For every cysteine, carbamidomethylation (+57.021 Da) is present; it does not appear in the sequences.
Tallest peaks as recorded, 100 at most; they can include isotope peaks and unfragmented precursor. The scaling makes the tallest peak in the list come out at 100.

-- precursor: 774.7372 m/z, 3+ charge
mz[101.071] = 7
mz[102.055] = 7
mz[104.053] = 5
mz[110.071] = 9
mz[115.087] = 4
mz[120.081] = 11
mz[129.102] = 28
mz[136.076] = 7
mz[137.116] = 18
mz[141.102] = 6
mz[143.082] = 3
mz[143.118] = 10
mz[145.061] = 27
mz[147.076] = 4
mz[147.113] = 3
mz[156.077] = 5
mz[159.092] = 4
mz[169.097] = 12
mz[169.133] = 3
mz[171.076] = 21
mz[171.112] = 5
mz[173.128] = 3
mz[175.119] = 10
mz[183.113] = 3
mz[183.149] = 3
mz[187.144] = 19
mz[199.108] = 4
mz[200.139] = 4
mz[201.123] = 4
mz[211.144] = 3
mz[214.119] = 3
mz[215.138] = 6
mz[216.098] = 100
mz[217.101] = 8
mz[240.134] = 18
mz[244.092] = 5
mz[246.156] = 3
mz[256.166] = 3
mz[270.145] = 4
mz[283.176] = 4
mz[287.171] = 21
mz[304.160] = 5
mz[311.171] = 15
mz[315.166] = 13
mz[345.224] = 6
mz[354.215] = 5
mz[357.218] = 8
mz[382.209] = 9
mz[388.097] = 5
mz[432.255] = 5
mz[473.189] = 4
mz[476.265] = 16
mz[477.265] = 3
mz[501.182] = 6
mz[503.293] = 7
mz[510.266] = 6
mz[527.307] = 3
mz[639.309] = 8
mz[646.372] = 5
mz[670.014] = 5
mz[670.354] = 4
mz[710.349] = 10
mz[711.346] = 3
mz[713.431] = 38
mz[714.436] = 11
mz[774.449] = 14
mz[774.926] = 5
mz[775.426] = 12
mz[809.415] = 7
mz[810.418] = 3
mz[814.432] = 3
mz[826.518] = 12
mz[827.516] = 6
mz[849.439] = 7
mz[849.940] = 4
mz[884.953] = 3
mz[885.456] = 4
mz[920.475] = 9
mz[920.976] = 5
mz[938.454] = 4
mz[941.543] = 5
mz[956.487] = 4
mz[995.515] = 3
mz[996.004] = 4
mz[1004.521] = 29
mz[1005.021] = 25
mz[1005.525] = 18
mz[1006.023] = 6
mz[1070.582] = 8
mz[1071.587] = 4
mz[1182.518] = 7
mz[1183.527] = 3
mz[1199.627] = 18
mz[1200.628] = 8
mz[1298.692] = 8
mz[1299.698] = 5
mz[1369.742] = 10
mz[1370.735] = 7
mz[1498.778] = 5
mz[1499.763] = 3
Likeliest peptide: SGAVPAAAAQEAVEEDIPIAKER [very high, 99%]
Formula: C99H164N28O36 | Theoretical neutral mass: 2321.1863 Da | Precursor mass error: +1.5 ppm | Intensity explained: 65% | Organism: Homo sapiens | Measured neutral mass: 2321.190 Da
Assignments: 101.07 imm Q, 102.06 imm E, 115.09 AA-CO internal, 141.10 PA-CO internal, 143.08 AA internal, 143.12 AV-CO internal, 145.06 b2, 169.10 PA internal, 171.11 AV internal, 175.12 y1, 183.15 IP-CO internal, 200.14 AK internal, 211.14 IP internal, 214.12 AAA internal, 216.10 b3, 217.10 b3 iso1, 240.13 PAA internal, 287.17 a4, 304.16 y2, 311.17 PAAA internal, 315.17 b4, 357.22 y6(2+), 382.21 PAAAA internal, 432.26 y3, 473.19 VEED internal, 503.29 y4, 510.27 PAAAAQ internal, 713.43 y6, 714.44 y6 iso1, 826.52 y7, 827.52 y7 iso1, 849.44 y15(2+), 849.94 y15(2+) iso1, 884.95 y16(2+), 885.46 y16(2+) iso1, 920.48 y17(2+), 920.98 y17(2+) iso1, 941.54 y8, 995.52 y19-H2O(2+), 996.00 y19-NH3(2+), 1004.52 y19(2+), 1005.02 y19(2+) iso1, 1005.53 y19(2+) iso2, 1006.02 y19(2+) iso3, 1070.58 y9, 1071.59 y9 iso1, 1199.63 y10, 1200.63 y10 iso1, 1298.69 y11, 1299.70 y11 iso1, 1369.74 y12, 1370.74 y12 iso1, 1498.78 y13

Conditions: Biological source: Homo sapiens. How were the ions fragmented? By HCD.